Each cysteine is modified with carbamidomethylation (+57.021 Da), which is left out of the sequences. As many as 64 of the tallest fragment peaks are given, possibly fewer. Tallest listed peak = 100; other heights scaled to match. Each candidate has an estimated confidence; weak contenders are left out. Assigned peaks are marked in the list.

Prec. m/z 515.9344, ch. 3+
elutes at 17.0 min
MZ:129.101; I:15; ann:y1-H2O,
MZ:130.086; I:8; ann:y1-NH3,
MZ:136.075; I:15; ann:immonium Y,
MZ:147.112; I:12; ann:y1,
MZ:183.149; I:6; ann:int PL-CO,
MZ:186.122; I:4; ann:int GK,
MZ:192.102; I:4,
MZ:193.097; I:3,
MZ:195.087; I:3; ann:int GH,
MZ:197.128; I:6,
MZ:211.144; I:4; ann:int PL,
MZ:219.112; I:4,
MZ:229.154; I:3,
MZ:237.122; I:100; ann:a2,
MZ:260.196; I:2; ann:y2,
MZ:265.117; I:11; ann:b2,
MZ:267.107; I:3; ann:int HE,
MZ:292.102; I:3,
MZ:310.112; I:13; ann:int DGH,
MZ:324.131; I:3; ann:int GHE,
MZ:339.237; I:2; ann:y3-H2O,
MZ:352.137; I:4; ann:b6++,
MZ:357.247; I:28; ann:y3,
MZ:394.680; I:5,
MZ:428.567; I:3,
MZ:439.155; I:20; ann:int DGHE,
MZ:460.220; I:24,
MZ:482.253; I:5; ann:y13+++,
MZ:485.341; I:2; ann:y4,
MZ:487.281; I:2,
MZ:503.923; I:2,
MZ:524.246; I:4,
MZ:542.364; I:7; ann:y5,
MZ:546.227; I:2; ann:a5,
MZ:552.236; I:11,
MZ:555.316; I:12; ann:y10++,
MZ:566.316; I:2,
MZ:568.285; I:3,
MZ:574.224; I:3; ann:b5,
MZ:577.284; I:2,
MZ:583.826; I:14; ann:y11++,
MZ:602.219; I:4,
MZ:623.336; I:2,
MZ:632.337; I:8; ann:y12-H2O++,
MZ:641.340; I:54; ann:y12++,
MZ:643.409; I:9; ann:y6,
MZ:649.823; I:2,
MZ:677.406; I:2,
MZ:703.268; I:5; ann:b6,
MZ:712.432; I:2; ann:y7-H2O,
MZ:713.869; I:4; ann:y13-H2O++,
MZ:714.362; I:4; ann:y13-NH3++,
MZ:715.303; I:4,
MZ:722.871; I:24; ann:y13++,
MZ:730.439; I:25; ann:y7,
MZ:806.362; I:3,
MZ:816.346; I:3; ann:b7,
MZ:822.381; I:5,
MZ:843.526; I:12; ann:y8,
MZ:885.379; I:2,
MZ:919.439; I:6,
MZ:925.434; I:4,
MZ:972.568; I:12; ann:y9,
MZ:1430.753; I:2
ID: TYDGHEISTGKPLK
Chance of being right: 99%
Next best: none in contention
PTMs: none | Molecular formula: C68H108N18O23 | Intensity explained: 80% | Backbone bonds with an ion: 13 of 13 | From protein: RRM domain-containing protein (hrpr-1, Q9NLD1) | Species: Caenorhabditis elegans | Precursor neutral mass: 1544.781 Da

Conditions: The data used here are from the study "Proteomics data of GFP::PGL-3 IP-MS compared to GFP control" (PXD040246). Biological source: Caenorhabditis elegans. The digesting enzyme was trypsin. Recorded with HCD fragmentation (instrument: Orbitrap Exploris 480).